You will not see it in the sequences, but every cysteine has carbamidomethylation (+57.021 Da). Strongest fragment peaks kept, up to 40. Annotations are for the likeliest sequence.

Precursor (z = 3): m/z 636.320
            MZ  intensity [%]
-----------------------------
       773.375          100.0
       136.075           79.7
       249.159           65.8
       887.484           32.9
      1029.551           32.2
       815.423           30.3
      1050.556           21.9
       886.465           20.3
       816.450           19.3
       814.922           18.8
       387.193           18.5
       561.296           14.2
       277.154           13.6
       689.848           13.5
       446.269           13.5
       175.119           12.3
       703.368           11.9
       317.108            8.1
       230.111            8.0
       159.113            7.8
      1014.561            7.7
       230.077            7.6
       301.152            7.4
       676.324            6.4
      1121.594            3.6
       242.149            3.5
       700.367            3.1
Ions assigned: y1 = 175.12, y6 = 703.37, y7 = 816.45, y8 = 887.48, y9 = 1050.56, y10 = 1121.59, y10++ = 561.30, y13++ = 689.85, b3 = 301.15, a2 = 159.11, int(SND) = 317.11, imm. Y = 136.08
Rank 1: VSNDLADAAYALDADKVR
P(correct): 90%
Monoisotopic mass: 1905.9432 Da; Backbone bonds with an ion: 8 of 17; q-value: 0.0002; Protein match: Lipoprotein (PP_5333, Q88C50); Stretches of unproven order: V1-N3, D4-L5, A6-A8, D13-V17

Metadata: The sample was prepared from Pseudomonas putida KT2440. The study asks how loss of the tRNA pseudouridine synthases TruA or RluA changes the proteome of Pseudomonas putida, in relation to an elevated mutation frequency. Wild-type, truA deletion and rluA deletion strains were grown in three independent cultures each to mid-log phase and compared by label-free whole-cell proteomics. Recorded for this sample: strain: PaW85 (KT2440 isogenic); material: whole cells; genotype: truA deletion; medium: M9 glucose + casamino acids; time: mid-log phase. The peptides come from proteins digested with trypsin. Data acquired on LTQ Orbitrap XL.